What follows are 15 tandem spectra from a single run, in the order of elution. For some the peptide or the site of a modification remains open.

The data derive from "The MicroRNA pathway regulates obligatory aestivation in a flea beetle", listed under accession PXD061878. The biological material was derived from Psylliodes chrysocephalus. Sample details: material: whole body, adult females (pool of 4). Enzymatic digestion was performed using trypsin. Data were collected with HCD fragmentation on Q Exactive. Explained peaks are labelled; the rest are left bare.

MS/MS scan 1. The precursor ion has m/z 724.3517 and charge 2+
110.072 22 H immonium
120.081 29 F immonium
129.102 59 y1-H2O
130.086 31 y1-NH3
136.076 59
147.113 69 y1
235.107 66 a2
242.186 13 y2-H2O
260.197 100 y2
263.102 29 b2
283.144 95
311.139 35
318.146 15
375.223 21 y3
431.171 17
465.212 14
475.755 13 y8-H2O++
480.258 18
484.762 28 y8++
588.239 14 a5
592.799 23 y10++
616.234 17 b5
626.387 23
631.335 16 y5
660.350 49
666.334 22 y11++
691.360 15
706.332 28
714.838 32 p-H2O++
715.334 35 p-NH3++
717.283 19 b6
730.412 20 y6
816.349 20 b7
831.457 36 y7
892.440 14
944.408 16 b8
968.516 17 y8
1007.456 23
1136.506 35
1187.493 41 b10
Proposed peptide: DFTDHTVQQDLK isolated at M+1 99%
Modified residues: none | Molecular formula: C62H95N17O23 | Matched intensity: 65% | Taxon: Psylliodes chrysocephalus | Precursor neutral mass: 1446.689 Da (M+1 peak) | Order taken from the database: T3-D4

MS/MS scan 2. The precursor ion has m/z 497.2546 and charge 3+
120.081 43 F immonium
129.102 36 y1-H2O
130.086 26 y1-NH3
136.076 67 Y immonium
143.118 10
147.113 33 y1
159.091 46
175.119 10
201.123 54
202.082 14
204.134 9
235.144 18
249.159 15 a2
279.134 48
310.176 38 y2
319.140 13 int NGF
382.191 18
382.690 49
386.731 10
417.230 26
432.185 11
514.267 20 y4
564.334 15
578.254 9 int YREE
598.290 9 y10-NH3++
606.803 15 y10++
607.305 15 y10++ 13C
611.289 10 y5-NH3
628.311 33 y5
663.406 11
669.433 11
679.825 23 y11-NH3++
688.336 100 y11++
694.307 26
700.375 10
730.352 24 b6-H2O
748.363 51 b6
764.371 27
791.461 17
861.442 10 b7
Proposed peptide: IYREEGLNGFYK isolated at M+1 99%
Modified residues: none | Molecular formula: C69H101N17O20 | Matched intensity: 57% | Taxon: Psylliodes chrysocephalus | Precursor neutral mass: 1488.742 Da (M+1 peak) | Order taken from the database: R3-G6, G9-F10

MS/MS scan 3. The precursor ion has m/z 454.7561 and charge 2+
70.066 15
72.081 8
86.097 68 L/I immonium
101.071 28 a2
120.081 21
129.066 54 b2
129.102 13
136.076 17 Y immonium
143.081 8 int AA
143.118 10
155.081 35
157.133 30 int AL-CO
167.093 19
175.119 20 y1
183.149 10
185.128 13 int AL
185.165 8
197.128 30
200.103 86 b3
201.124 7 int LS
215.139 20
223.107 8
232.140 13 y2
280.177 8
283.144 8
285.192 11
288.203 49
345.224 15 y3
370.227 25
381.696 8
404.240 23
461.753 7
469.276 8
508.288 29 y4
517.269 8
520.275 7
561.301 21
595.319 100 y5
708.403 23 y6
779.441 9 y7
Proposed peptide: GAALSYLGR isolated at M+1 99%
Modified residues: none | Molecular formula: C40H66N12O12 | Matched intensity: 58% | Taxon: Psylliodes chrysocephalus | Precursor neutral mass: 907.498 Da (M+1 peak) | Order taken from the database: G1-A2

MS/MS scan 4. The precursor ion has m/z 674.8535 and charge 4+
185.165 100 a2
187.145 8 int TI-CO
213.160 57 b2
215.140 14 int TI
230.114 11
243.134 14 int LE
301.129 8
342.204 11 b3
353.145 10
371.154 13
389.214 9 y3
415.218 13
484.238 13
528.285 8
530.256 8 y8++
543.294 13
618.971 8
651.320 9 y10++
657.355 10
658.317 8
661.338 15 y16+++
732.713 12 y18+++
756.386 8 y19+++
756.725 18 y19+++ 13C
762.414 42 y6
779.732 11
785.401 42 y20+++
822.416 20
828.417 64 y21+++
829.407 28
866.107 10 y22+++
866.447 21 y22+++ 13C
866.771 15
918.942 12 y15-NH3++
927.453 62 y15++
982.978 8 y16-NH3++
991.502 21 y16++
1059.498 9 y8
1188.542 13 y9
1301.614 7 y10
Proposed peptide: VLESATIKPVNNQIEC(cam)HPYLNQK isolated at M+1 99%
Modified residues: carbamidomethylation on C16 | Molecular formula: C118H191N33O37S | Matched intensity: 76% | Taxon: Psylliodes chrysocephalus | Precursor neutral mass: 2695.385 Da (M+1 peak) | Order taken from the database: T6-I7, P9-Q13, C16-H17, P18-L20, N21-K23

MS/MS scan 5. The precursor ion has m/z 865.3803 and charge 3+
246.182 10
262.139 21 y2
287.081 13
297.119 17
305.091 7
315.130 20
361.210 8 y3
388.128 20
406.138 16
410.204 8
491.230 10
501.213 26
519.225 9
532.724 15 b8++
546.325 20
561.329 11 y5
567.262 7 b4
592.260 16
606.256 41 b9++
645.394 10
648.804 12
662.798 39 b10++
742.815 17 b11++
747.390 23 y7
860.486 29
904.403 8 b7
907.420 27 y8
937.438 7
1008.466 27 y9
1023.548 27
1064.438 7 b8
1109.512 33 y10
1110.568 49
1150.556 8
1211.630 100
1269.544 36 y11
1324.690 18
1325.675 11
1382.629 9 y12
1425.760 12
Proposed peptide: DKHWHEAC(cam)FLC(cam)TTC(cam)GESLVDK isolated at M+1 99%
Modified residues: carbamidomethylation on C8, carbamidomethylation on C11 and carbamidomethylation on C14 | Molecular formula: C110H165N31O36S3 | Matched intensity: 41% | Taxon: Psylliodes chrysocephalus | Precursor neutral mass: 2593.119 Da (M+1 peak) | Order taken from the database: D1-W4, H5-A7, G15-E16, S17-L18, D20-K21

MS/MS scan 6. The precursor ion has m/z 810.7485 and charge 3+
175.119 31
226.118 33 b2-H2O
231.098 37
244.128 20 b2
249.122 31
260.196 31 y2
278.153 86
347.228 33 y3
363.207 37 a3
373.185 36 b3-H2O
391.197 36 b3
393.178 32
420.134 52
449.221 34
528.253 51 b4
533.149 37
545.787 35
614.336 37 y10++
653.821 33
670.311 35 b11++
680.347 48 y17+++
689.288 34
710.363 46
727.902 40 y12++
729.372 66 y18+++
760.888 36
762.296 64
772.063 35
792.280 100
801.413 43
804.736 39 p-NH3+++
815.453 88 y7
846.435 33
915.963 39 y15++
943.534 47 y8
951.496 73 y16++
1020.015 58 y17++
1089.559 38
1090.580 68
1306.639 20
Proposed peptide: DKFHANFDVQHFKPEEISIK isolated at M+1 99%
Modified residues: none | Molecular formula: C112H165N29O32 | Matched intensity: 48% | Taxon: Psylliodes chrysocephalus | Precursor neutral mass: 2429.224 Da (M+1 peak) | Order taken from the database: D1-K2, N6-D8, V9-Q10, P14-I17, I19-K20

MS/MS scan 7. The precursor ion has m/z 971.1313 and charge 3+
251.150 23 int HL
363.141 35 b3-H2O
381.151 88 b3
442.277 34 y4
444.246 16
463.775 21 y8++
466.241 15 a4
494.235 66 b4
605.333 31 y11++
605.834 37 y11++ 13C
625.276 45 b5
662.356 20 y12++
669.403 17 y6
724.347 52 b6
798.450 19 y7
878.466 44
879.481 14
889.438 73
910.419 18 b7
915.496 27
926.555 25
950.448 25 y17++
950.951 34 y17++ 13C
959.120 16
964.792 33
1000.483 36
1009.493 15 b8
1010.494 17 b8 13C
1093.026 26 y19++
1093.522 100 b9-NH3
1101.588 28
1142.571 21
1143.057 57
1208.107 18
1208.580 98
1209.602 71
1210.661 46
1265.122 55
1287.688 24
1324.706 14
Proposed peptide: NEHLMVWVTC(cam)EGENPADKENIGPLR isolated at M+3 70% or NEHLMVWVTC(cam)EGEN(deam)PADKENIGPLR isolated at M+2 30%
A deamidated peptide is hard to tell from a heavier isotope of the unmodified one.
Taxon: Psylliodes chrysocephalus | Precursor neutral mass: 2910.372 Da (M+3 peak)

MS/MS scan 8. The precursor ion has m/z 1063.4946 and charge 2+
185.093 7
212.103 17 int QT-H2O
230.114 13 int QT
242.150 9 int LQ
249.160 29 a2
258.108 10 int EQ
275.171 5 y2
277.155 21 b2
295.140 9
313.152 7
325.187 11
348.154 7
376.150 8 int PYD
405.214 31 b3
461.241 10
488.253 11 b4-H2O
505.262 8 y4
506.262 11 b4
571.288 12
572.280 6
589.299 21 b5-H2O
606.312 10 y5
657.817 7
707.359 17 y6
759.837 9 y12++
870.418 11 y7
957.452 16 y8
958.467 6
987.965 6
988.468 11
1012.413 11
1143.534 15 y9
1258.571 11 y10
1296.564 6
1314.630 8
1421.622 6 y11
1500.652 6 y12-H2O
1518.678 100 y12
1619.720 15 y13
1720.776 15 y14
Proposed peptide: YLQTTPYDWSYTTTEQK isolated at M+1 99%
Modified residues: none | Molecular formula: C97H137N21O33 | Matched intensity: 77% | Taxon: Psylliodes chrysocephalus | Precursor neutral mass: 2124.975 Da (M+1 peak) | Order taken from the database: Y1-L2, T14-E15, Q16-K17

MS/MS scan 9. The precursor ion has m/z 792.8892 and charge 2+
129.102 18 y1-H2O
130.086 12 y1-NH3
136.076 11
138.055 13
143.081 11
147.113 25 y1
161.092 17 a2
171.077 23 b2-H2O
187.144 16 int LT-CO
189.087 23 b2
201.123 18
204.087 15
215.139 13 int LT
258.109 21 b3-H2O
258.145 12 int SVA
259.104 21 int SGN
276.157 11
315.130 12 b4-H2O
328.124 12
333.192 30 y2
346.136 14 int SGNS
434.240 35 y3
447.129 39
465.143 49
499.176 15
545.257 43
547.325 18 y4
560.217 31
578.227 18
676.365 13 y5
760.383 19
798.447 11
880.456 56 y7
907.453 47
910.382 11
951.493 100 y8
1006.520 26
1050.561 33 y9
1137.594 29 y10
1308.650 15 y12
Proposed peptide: STSGNSVAGFELTWK isolated at M+1 99%
Modified residues: none | Molecular formula: C70H106N18O24 | Matched intensity: 58% | Taxon: Psylliodes chrysocephalus | Precursor neutral mass: 1583.764 Da (M+1 peak) | Order taken from the database: S1-T2, G4-N5, G9-F10

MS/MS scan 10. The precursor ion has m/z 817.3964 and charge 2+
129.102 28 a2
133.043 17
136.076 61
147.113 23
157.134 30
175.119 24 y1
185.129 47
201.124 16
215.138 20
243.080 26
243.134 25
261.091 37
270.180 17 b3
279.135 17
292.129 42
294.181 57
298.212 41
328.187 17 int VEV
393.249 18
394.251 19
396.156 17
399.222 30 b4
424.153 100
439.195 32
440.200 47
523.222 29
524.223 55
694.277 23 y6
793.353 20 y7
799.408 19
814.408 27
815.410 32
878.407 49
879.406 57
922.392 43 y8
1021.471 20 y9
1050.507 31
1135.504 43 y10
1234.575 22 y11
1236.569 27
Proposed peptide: VGIEVNVEVGDEMSR isolated at M+1 99%
Modified residues: none | Molecular formula: C67H113N19O26S | Matched intensity: 22% | Taxon: Psylliodes chrysocephalus | Precursor neutral mass: 1632.778 Da (M+1 peak) | Order taken from the database: V1-I3, G10-S14

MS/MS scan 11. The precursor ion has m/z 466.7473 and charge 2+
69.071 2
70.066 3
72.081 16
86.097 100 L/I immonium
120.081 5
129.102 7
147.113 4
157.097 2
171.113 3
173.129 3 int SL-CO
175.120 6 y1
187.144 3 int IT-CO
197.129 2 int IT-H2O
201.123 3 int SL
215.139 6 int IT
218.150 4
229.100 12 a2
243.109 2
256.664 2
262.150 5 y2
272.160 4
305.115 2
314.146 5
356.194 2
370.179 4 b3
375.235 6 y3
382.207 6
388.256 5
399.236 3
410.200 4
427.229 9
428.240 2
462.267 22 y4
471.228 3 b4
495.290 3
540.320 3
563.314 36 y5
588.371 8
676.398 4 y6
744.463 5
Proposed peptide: C(pyrocam)IITSLSR 75% or none of these 25%
Precursor neutral mass: 931.480 Da

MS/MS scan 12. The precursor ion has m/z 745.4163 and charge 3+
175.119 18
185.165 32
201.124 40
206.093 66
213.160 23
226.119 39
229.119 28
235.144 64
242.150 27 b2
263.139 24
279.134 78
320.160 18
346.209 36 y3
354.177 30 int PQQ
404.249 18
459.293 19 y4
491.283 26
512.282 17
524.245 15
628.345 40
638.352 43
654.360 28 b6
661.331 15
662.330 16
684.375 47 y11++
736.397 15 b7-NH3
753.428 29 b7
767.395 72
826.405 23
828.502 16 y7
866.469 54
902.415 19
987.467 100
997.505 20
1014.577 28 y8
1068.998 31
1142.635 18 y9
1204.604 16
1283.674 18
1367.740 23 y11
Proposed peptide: IQQGQVVLPQQWQQLLAQK isolated at M+1 90%
Modified residues: none | Molecular formula: C101H165N29O28 | Matched intensity: 24% | Taxon: Psylliodes chrysocephalus | Precursor neutral mass: 2233.227 Da (M+1 peak) | Order taken from the database: I1-Q2, Q3-V6, P9-Q10, Q13-L15, A17-K19

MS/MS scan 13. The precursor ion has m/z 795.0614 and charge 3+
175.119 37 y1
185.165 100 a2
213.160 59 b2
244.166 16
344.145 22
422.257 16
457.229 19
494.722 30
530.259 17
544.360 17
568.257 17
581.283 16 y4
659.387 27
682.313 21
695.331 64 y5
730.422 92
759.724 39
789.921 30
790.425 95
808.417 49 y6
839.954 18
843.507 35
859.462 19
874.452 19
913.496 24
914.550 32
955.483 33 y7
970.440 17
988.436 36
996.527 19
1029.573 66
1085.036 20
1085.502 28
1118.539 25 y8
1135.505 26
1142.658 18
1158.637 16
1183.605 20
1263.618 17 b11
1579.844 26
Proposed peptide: LVETIGDKDYEYFINC(cam)FVR isolated at M+2 90%
Modified residues: carbamidomethylation on C16 | Molecular formula: C109H161N25O33S | Matched intensity: 31% | Taxon: Psylliodes chrysocephalus | Precursor neutral mass: 2382.162 Da (M+2 peak) | Order taken from the database: L1-V2, E3-E11, C16-V18

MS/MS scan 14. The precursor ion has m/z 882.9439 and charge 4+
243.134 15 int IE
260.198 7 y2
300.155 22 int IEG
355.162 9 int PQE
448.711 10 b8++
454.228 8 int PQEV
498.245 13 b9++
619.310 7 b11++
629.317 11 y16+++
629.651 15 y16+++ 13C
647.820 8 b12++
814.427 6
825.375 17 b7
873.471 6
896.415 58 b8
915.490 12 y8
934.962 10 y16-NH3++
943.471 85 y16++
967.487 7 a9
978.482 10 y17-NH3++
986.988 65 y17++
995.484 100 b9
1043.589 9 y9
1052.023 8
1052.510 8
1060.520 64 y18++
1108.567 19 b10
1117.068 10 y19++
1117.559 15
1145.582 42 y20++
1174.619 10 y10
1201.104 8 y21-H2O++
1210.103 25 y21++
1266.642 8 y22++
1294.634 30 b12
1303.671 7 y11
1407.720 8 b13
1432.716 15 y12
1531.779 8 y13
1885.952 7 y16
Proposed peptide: KFETDGFAVIEGLFSPQEVEEMKNEANNLIK isolated at M+2 99%
Modified residues: none | Molecular formula: C157H244N38O52S | Matched intensity: 95% | Taxon: Psylliodes chrysocephalus | Precursor neutral mass: 3527.746 Da (M+2 peak) | Order taken from the database: K1-F7, P16-E18, N24-L29, I30-K31

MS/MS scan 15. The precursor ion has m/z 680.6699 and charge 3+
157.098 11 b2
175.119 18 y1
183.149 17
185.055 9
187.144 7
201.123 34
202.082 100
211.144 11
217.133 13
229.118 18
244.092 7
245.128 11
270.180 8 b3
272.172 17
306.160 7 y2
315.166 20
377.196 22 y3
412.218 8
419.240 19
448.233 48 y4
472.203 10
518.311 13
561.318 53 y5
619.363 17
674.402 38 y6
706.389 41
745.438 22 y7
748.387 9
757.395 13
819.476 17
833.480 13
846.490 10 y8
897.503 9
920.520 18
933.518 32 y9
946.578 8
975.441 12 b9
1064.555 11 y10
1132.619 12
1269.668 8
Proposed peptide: GVIDAEDQFMSTAILAAMR isolated at M+1 99%
Modified residues: none | Molecular formula: C87H143N23O29S2 | Matched intensity: 38% | Taxon: Psylliodes chrysocephalus | Precursor neutral mass: 2038.988 Da (M+1 peak) | Order taken from the database: G1-V2, D4-F9